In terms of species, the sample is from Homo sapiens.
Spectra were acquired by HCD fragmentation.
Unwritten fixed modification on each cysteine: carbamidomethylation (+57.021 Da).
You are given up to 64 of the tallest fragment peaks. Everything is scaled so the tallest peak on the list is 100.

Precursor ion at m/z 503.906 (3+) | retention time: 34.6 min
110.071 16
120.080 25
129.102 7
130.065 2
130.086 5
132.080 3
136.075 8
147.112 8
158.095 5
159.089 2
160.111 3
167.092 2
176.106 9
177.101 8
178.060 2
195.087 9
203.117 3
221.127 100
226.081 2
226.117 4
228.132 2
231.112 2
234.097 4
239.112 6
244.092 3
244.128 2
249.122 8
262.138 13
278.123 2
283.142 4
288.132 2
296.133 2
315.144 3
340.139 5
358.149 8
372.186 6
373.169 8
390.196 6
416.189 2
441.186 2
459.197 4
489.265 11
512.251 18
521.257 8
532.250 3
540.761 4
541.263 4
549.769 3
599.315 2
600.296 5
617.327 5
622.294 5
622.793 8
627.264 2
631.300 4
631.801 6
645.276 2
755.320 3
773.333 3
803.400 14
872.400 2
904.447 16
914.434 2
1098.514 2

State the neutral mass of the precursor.
1508.696 Da. Working: subtract the proton mass 1.00728 from the m/z, then multiply by 3.

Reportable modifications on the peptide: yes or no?
Negative.

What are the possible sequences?
TFYGHTWQVQDK, probability 99%

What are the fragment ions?
Imm-H (110.07), Imm-F (120.08), y1-H2O (129.10), y1-NH3 (130.09), Imm-Y (136.08), y1 (147.11), Imm-W (159.09), int GH-CO (167.09), int GH (195.09), a2 (221.13), int QV (228.13), b2-H2O (231.11), int HT (239.11), int QD (244.09), y2-H2O (244.13), b2 (249.12), y2 (262.14), int GHT-H2O (278.12), int TW (288.13), int GHT (296.13), int WQ (315.14), int YGH (358.15), y3-H2O (372.19), y3-NH3 (373.17), y3 (390.20), int TWQ (416.19), int YGHT (459.20), y4 (489.27), y8-H2O^2 (512.25), y8^2 (521.26), y9-H2O^2 (540.76), y9-H2O^2 isotope (541.26), y9^2 (549.77), y5-H2O (599.32), y5-NH3 (600.30), y5 (617.33), y10-H2O^2 (622.29), y10^2 (631.30), y10^2 isotope (631.80), y6 (803.40), y7 (904.45)

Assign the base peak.
The annotation at m/z 221.127 is a2, which stands for the first 2 residues (TF), charge 1+, minus CO.

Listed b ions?
b2.

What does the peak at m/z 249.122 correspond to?
The signal at m/z 249.122 is annotated b2: the first 2 residues (TF), charge 1+.

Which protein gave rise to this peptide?
Gamma-butyrobetaine dioxygenase (BBOX1, O75936), residues 175 to 186.